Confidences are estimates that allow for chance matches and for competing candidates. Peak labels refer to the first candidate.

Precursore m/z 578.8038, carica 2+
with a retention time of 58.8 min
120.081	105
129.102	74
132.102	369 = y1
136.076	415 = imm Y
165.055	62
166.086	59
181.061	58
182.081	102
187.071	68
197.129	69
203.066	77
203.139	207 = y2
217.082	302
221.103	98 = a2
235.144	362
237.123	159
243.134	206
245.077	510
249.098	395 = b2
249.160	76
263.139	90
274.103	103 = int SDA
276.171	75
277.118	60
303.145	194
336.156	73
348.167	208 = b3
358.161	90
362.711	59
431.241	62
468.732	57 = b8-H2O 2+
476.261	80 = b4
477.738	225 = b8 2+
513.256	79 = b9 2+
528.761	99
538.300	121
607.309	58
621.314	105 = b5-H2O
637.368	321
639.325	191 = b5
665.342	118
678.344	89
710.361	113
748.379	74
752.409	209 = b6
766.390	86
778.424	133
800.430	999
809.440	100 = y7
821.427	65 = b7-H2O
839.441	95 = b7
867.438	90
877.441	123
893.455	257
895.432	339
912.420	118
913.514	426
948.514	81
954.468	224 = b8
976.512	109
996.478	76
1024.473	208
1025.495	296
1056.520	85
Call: [Gln->pyro-Glu]-QHVKYISDAL 99%
Molecular formula: C53H81N13O16 | Calculated mass: 1155.5924 Da | Precursor mass error: +0.5 ppm | Explained intensity: 30% | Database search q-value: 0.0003 | Protein: Microtubule-actin cross-linking factor 1, isoforms 1/2/3/4/5 (MACF1, Q9UPN3) | Organism: Homo sapiens | Measured neutral mass: 1155.593 Da | Residues the ladder does not order: Q1-H2
Apparently also in the isolation window: DEIYVRTVY, 2+, precursor 579.30. Ions: 182.081 y1, 245.077 b2, 358.161 b3, 538.300 y4, 637.368 y5, 800.430 y6, 877.441 b7, 913.514 y7, 976.512 b8

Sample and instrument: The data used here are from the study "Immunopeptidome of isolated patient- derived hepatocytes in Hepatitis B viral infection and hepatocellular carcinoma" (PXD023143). Species: Homo sapiens. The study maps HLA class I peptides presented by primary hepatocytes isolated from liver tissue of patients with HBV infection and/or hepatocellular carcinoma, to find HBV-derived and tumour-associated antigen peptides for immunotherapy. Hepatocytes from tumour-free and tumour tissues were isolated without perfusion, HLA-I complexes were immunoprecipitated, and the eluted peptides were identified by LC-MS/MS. Sample details: extract: HLA-I bound peptides (immunoprecipitation). Which protease was used? None; the peptides were measured undigested. The measurements used Orbitrap Fusion Lumos as the mass spectrometer and HCD for fragmentation.